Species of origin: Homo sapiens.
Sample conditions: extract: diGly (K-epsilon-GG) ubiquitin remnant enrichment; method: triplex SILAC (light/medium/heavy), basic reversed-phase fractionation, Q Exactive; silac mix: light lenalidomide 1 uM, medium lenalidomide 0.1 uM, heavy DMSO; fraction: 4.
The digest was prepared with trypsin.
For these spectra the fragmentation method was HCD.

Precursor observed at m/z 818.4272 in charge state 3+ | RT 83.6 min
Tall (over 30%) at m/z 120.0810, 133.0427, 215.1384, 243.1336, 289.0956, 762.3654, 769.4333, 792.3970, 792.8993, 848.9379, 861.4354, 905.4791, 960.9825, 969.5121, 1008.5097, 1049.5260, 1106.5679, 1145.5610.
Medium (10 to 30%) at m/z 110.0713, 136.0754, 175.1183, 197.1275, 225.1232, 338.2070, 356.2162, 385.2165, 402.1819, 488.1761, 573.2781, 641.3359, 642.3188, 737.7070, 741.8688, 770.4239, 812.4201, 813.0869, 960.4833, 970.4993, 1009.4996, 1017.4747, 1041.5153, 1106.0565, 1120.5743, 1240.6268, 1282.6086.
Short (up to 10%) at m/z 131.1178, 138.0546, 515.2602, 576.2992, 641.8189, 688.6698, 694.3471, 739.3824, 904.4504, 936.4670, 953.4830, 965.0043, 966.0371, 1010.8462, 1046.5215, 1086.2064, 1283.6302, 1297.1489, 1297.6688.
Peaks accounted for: 175.1183: y1, 576.2992: y5, 762.3654: y7, 861.4354: y8, 1008.5097: y9, 1145.5610: y10, 573.2781: y10++, 1282.6086: y11, 641.8189: y11++, 741.8688: y13++, 792.3970: y14++, 848.9379: y15++, 905.4791: y16++, 969.5121: y17++, 1049.5260: y18++, 1106.0565: y19++, 737.7070: y19+++, 243.1336: b2, 356.2162: b3, 960.9825: y17-NH3++, 225.1232: b2-H2O, 338.2070: b3-H2O, 739.3824: b6-H2O, 1041.5153: b9-NH3, 215.1384: a2, 812.4201: parent-H2O+++, 289.0956: int(C[+57.0215]Q), 402.1819: int(LC[+57.0215]Q), 515.2602: int(LLC[+57.0215]Q), 110.0713: immonium H, 120.0810: immonium F, 133.0427: immonium C(cam), 642.3188: y11++ isotope, 792.8993: y14++ isotope, 1106.5679: y19++ isotope
Suggested sequence: ELLC[+57.0215]QLLTSLHHFVGEGESKR (0.99)
Chemical formula: C107H173N31O33S
Explained intensity: 74%
Protein match: Midasin (MDN1, Q9NU22)
Species: Homo sapiens
Precursor neutral mass: 2452.260 Da
Order not fixed by the main ion series: E1-L2, S9-L10, G15-E16, G17-K20